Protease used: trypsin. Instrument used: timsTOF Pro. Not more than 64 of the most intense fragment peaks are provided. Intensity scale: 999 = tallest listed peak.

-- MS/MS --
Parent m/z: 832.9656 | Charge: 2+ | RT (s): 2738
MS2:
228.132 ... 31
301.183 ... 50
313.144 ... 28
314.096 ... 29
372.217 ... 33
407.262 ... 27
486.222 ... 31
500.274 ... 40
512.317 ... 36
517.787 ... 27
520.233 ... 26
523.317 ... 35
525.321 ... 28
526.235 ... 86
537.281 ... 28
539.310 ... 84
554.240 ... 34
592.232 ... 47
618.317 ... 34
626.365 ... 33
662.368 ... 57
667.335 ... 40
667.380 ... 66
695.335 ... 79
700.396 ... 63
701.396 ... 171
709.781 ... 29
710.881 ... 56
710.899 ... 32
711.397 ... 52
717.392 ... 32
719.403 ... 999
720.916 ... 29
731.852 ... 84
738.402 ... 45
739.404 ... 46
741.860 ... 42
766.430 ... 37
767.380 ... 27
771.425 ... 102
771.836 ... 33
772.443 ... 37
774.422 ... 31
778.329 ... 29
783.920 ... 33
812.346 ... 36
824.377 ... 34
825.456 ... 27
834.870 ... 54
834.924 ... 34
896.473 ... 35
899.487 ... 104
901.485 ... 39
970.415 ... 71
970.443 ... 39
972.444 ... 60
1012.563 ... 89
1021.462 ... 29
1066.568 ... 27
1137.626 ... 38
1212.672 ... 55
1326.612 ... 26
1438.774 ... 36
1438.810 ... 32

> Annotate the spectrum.
301.183 = y3 +PGK; 372.217 = y4 +A; 500.274 = y5 +Q; 700.396 = y7 +SL; 771.425 = y8 +A; 899.487 = y9 +Q; 1012.563 = y10 +L; 1212.672 = y12 +SL; 719.403 = y14(2+) +PQ; 228.132 = b2 +VQ; 766.430 = b7; 662.368 = y13-NH3(2+); 710.899 = y14-NH3(2+); 774.422 = y15-H2O(2+); 313.144 = int(PQS); 539.310 = int(PQSLL); 711.397 = y14-NH3(2+) iso1

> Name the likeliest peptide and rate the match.
VQPQSLLQASLQAPGK
Certainty: 0.99

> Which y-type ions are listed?
y3, y4, y5, y7, y8, y9, y10, y12 and y14.

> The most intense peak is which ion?
mz=719.403; ion=y14(2+); description=the last 14 residues (PQSLLQASLQAPGK), charge 2+